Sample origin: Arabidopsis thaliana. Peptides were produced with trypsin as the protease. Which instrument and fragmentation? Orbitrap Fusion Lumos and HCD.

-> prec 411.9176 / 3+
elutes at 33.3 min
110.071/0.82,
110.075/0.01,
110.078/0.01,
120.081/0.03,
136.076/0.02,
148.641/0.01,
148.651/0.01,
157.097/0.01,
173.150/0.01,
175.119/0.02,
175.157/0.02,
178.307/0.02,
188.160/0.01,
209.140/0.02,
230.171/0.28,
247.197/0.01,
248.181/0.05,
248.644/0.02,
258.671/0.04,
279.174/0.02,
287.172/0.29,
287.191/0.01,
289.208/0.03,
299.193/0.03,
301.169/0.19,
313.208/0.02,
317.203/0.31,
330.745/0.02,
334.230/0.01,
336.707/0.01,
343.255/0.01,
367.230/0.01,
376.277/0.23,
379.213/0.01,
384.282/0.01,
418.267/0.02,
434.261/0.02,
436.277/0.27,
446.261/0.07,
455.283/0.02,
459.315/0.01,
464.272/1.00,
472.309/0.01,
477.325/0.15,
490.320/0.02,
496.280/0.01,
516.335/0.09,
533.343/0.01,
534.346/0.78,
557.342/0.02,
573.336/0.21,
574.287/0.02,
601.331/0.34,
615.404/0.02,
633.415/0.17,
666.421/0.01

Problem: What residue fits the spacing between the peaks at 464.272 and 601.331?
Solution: Difference 137.059, in line with histidine (H) (residue mass 137.059).

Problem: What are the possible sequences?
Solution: [TMT6plex]-SFHVGTK[TMT6plex] - 0.99

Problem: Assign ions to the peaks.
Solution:
110.07,immonium H
120.08,immonium F
157.10,int(VG)
230.17,intact tag
258.67,y3-H2O^2+
289.21,a1
301.17,b3^2+
317.20,b1
376.28,y1
379.21,b5^2+
436.28,a2
446.26,b2-H2O
459.32,y2-H2O
464.27,b2
477.33,y2
516.34,y3-H2O
534.35,y3
573.34,a3
601.33,b3
615.40,y4-H2O
633.42,y4

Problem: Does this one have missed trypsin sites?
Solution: Zero missed sites.

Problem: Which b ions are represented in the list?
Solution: b1, b2, b3 and b5.

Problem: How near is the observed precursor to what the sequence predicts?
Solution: Calculated m/z: 411.9167; error: +2.2 ppm.

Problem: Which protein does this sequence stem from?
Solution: ABC transporter G family member 36 (ABCG36, Q9XIE2), residues 486 to 492; number of other genes with the same peptide: 1.